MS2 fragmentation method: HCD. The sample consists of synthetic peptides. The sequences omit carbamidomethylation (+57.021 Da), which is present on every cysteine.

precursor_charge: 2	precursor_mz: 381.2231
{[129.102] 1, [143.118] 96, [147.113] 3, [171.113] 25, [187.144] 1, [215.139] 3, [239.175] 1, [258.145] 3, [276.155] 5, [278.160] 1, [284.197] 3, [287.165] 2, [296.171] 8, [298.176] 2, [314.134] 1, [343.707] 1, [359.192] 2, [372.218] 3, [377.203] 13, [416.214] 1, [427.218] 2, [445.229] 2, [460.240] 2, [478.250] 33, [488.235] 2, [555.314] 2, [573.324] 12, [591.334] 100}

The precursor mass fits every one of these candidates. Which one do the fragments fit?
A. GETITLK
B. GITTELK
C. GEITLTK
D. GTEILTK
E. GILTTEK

Best fit: E

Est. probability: 0.99
Annotated peaks:
ion	m/z
y(1)-H2O	129.102
a(2)	143.118
y(1)	147.113
b(2)	171.113
int(LT-CO)	187.144
int(LT)	215.139
y(2)-H2O	258.145
y(2)	276.155
b(3)	284.197
y(5)-H2O++	287.165
y(5)++	296.171
y(6)-H2O++	343.707
y(3)-H2O	359.192
p-H2O++	372.218
y(3)	377.203
int(LTTE)	445.229
y(4)-H2O	460.240
y(4)	478.250
y(5)-H2O	573.324
y(5)	591.334